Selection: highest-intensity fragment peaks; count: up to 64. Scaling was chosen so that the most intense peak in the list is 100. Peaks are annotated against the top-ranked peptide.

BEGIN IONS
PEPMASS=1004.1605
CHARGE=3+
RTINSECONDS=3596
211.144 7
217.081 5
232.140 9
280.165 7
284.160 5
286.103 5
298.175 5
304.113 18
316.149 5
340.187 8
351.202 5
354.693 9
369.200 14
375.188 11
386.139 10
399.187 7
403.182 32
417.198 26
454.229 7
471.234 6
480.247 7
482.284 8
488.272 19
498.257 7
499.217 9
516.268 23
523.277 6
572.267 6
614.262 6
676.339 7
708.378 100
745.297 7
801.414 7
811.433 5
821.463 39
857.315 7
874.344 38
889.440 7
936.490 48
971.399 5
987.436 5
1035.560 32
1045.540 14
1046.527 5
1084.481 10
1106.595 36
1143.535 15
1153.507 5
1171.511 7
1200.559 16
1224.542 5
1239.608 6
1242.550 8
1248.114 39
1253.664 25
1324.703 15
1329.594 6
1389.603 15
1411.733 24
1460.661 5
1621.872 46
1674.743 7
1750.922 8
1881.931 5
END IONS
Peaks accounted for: 211.14 -> int(PL), 217.08 -> int(TD), 232.14 -> y2, 280.17 -> int(PIS-H2O), 284.16 -> b3-H2O, 286.10 -> int(STD-H2O), 298.18 -> int(PIS), 304.11 -> int(STD), 316.15 -> int(TDV), 340.19 -> int(PLE), 354.69 -> y6(2+), 369.20 -> y3, 399.19 -> b4-H2O, 403.18 -> int(STDV), 417.20 -> b4, 454.23 -> int(PLEN), 482.28 -> y4, 488.27 -> a5, 498.26 -> b5-H2O, 516.27 -> b5, 614.26 -> int(PLENC(cam)), 708.38 -> y6, 745.30 -> int(PLENC(cam)M), 811.43 -> y15(2+), 821.46 -> y7, 936.49 -> y8, 1035.56 -> y9, 1106.60 -> y10, 1242.55 -> b11-H2O, 1248.11 -> y22(2+), 1253.66 -> y11, 1324.70 -> y12, 1389.60 -> b12, 1411.73 -> y13, 1621.87 -> y15, 1750.92 -> y16
Matches:
1. ISTDVPLENC(cam)MEPISAFAVDIPEIHGR, probability 0.99
Modified residues: carbamidomethylation on C10
Monoisotopic mass: 3009.4576 Da
Precursor error: +0.7 ppm
Explained intensity: 74%
Backbone bonds with an ion: 15 of 26
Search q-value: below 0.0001
Order not shown by the fragments: I1-D4, P6-M11, P13-I14, P22-E23, G26-R27

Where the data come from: This one is from Canis lupus lupus. Sample details: material: periodontal ligament stem cells. Proteins were digested with trypsin. Data acquired on Q Exactive.